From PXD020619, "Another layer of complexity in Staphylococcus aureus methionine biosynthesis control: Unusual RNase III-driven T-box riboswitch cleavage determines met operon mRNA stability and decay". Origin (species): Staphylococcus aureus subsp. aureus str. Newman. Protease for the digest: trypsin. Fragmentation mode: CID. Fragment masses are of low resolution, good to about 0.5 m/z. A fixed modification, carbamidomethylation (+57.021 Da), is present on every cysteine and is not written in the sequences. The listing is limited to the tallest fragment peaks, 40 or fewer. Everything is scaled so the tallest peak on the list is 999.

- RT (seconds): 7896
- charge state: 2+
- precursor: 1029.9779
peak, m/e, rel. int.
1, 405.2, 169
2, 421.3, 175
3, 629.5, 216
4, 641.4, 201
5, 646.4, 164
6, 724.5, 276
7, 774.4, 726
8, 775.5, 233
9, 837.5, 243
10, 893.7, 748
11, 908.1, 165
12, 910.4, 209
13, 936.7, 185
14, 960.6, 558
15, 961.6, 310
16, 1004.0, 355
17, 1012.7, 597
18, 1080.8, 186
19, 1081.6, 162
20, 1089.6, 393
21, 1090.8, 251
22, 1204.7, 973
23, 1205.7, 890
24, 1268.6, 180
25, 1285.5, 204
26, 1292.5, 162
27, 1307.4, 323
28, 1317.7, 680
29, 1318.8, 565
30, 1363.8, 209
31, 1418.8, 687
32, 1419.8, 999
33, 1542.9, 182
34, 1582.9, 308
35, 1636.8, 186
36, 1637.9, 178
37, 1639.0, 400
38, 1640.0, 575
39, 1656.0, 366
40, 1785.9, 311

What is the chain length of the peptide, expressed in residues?
A total of 16 residues.

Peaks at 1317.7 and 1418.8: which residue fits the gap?
Gap 101.1: threonine (T), residue mass 101.0.

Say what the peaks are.
405.2,y3 +EEK
646.4,y5 +QI
774.4,y6 +Q
960.6,y7 +W
1089.6,y8 +E
1204.7,y9 +D
1317.7,y10 +L
1418.8,y11 +T
1639.0,y13 +GY
1785.9,y14 +F
893.7,y14²⁺
421.3,b3 +CLF
641.4,b5 +GY
1285.5,b10
629.5,y5-NH3
724.5,b6-H2O
837.5,b7-H2O
1268.6,b10-NH3
1636.8,b13-H2O
775.5,y6+i
961.6,y7+i
1205.7,y9+i
1318.8,y10+i
1637.9,b13-H2O+i

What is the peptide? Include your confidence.
  CLFGYTLDEWQQIEEK, probability 99%

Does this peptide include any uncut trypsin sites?
Missed cleavages: none.